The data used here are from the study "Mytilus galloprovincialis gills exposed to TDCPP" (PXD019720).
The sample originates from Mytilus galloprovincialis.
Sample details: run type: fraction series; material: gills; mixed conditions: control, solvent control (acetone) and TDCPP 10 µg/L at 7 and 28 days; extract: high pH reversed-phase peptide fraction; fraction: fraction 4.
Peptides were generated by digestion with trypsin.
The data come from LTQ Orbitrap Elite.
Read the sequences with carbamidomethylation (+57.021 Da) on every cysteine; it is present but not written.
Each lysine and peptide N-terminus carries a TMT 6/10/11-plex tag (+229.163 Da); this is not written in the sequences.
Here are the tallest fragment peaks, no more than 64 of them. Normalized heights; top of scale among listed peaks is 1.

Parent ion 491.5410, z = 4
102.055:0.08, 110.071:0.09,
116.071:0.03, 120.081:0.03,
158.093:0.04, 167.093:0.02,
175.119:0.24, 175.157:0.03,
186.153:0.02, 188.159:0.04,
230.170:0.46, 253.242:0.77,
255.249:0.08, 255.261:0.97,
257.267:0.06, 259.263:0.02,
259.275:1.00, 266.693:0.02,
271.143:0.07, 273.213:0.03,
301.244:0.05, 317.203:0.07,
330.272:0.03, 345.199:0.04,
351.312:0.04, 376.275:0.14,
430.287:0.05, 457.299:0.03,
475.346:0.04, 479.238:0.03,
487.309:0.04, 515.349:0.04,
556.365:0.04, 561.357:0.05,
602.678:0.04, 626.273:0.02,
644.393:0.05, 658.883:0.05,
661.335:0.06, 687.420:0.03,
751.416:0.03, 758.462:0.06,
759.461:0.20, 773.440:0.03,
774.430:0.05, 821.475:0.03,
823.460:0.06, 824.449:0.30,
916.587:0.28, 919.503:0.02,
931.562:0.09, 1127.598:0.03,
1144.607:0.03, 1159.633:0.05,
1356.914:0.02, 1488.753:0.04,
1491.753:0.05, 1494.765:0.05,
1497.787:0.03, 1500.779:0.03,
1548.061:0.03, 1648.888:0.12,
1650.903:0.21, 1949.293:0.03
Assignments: immonium E at 102.055, y1-NH3 at 158.093, y1 at 175.119, whole tag at 230.170, y2^2 at 266.693, b1 at 317.203, y2-NH3 at 515.349, y3-NH3 at 644.393, y4-NH3 at 773.440, y5 at 919.503, b4 at 931.562
Shortlist:
- SKEQLEEEKR - very likely, 90%
PTMs: only the fixed ones
Error: -0.3 ppm
Matched intensity: 17%
Bonds covered: 5 of 9
Protein match: Troponin T, fast skeletal muscle (MGAL_10B040486, A0A8B6H8S1)
Position in protein: 164-173
Protein's organism: Mytilus galloprovincialis
Precursor neutral mass: 1962.135 Da